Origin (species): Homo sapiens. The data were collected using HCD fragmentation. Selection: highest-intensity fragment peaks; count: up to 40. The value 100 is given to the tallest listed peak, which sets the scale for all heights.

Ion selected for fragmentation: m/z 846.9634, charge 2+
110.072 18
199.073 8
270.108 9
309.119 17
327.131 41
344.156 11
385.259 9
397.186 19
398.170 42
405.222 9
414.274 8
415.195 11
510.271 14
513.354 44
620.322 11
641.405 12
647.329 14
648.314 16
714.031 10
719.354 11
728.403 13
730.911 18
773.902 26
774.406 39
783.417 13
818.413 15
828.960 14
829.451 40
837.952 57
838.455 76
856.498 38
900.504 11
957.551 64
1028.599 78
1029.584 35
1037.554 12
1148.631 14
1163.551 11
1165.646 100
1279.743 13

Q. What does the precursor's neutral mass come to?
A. Result 1691.912 Da; calc: (m/z − 1.00728) × 2.

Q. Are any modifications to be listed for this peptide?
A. No, none.

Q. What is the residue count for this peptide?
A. Length: 15 residues.

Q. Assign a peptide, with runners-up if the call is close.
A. QSQALHATSQQPLRK 99%

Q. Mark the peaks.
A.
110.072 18 imm H
199.073 8 b2-NH3
270.108 9 unknown
309.119 17 unknown
327.131 41 b3-NH3
344.156 11 b3
385.259 9 unknown
397.186 19 b4-H2O
398.170 42 b4-NH3
405.222 9 unknown
414.274 8 unknown
415.195 11 b4
510.271 14 b5-H2O
513.354 44 y4
620.322 11 unknown
641.405 12 y5
647.329 14 b6-H2O
648.314 16 b6-NH3
714.031 10 unknown
719.354 11 b7-NH3
728.403 13 unknown
730.911 18 y13-NH3²⁺
773.902 26 b14²⁺
774.406 39 y14-NH3²⁺
783.417 13 unknown
818.413 15 unknown
828.960 14 unknown
829.451 40 unknown
837.952 57 parent-H2O²⁺
838.455 76 parent-NH3²⁺
856.498 38 y7
900.504 11 unknown
957.551 64 y8
1028.599 78 y9
1029.584 35 unknown
1037.554 12 unknown
1148.631 14 y10-NH3
1163.551 11 b11-NH3
1165.646 100 y10
1279.743 13 unknown

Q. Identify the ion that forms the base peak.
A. Peak m/z 1165.646 -> y10: the last 10 residues (HATSQQPLRK), charge 1+.

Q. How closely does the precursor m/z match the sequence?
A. Theoretical m/z 846.9606; mass error +3.3 ppm.